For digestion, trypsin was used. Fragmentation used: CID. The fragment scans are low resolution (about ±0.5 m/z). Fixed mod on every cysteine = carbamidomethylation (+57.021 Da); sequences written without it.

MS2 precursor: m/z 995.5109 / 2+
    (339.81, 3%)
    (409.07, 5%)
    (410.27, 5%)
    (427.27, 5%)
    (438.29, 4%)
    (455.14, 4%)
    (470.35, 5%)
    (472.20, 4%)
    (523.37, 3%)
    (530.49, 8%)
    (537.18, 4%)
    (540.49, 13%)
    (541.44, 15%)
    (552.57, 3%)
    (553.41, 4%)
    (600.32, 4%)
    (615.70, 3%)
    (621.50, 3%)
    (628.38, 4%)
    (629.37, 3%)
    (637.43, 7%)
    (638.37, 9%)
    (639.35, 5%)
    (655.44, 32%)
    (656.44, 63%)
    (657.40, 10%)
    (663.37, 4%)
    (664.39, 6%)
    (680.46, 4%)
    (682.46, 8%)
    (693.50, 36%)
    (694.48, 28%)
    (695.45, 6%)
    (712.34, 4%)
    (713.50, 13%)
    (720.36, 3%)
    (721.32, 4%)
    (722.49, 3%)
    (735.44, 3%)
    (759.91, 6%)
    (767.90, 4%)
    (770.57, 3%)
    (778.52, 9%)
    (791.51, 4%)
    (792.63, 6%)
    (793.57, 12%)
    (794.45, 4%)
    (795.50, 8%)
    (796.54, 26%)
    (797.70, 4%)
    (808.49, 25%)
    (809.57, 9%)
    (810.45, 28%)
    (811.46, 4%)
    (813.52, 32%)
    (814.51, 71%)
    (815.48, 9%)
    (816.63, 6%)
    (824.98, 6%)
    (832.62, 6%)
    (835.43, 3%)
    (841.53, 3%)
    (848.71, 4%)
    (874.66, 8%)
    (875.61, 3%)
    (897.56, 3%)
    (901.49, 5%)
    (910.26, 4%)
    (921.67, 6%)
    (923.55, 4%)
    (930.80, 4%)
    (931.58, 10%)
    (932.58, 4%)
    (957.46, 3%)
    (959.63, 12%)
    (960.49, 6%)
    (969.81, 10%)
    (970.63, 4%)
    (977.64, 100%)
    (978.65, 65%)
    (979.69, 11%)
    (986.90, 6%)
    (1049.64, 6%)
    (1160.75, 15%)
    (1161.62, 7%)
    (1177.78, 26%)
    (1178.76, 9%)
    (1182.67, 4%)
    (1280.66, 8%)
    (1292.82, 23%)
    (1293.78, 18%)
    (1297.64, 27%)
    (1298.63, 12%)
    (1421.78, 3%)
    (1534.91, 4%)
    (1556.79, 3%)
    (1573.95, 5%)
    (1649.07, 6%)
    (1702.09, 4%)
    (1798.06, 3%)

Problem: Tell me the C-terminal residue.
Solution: Arginine, i.e. R.

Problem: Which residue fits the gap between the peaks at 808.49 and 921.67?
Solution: The gap is 113.18, which matches leucine or isoleucine (L/I), residue mass 113.08.

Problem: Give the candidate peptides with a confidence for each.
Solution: GNAVNNKDQQIDYLKNR
Match confidence: high

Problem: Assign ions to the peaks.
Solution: y5 693.50, b8 813.52, b12 1297.64, b8-NH3 796.54, y9 1177.78, y6 808.49, y10 1292.82, y10 13C 1293.78, y9-NH3 1160.75, b12 13C 1298.63, y6 13C 809.57, b14-H2O(2+) 778.52, y9 13C 1178.76, b8-H2O 795.50, b12-NH3 1280.66, y4 530.49, y14(2+) 874.66, y9-NH3 13C 1161.62, y7 921.67, y13 1649.07, y8 1049.64, y13(2+) 824.98, b14 1573.95, y6-NH3 791.51, b5-H2O 438.29, b9-H2O 923.55, b15 1702.09, y12 1534.91, y15(2+) 910.26, b11 1182.67, b7-H2O 680.46, b8-NH3 13C 797.70, b6-NH3 553.41, b16-H2O 1798.06, b14-NH3 1556.79

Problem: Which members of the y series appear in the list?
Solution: y4, y5, y6, y7, y8, y9, y10, y12, y13, y14 and y15.